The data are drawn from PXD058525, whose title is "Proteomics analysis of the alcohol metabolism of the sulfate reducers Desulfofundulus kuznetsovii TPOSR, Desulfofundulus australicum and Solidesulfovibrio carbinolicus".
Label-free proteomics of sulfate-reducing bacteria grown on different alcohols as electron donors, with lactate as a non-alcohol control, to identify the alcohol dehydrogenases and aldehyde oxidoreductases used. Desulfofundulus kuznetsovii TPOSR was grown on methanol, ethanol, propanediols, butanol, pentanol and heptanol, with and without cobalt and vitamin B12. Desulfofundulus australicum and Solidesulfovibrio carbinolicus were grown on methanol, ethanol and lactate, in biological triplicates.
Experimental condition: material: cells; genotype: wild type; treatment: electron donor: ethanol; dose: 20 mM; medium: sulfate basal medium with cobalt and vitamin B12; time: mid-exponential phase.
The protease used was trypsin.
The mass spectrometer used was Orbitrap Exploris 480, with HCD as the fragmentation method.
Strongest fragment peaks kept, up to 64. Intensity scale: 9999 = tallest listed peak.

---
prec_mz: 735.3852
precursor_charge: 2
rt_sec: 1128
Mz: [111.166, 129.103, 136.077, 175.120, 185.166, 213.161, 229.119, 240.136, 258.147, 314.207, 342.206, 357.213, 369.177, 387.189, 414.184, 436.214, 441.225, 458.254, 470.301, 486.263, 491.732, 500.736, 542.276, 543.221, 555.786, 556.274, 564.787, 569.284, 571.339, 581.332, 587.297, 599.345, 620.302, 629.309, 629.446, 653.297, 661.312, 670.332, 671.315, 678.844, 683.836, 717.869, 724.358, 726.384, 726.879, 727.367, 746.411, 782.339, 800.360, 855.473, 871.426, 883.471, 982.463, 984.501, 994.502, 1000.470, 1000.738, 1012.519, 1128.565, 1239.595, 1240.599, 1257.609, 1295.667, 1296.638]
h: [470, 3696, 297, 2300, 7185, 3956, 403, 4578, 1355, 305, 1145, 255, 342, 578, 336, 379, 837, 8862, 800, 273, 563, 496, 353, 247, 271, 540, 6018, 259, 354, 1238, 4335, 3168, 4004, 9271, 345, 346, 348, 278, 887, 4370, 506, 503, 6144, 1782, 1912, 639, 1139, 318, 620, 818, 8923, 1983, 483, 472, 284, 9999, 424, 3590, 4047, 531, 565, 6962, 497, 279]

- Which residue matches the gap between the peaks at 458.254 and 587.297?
  Gap: 129.043 | Match: glutamate (E) | Residue mass: 129.043

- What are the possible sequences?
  {"LVEKEFHEPWR": 0.99}

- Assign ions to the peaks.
  y1 175.12, a2 185.17, b2 213.16, int VE 229.12, int EK-H2O 240.14, int EK 258.15, a3 314.21, b3 342.21, int VEK 357.21, int EKE-H2O 369.18, int EKE 387.19, y6²⁺ 436.21, y3-NH3 441.23, y3 458.25, b4 470.30, int VEKE 486.26, y7-H2O²⁺ 491.73, y7²⁺ 500.74, int KEFH 542.28, int EFHE 543.22, y8-H2O²⁺ 555.79, y8-NH3²⁺ 556.27, y8²⁺ 564.79, y4-H2O 569.28, b5-H2O 581.33, y4 587.30, b5 599.35, y9-H2O²⁺ 620.30, y9²⁺ 629.31, y10-NH3²⁺ 670.33, y10²⁺ 678.84, y5 724.36, p-H2O²⁺ 726.38, p-NH3²⁺ 726.88, b6 746.41, a7 855.47, y6 871.43, b7 883.47, y7-H2O 982.46, b8-H2O 994.50, y7 1000.47, b8 1012.52, y8 1128.57, y9-H2O 1239.60, y9-H2O iso1 1240.60, y9 1257.61

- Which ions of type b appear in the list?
  b2, b3, b4, b5, b6, b7 and b8.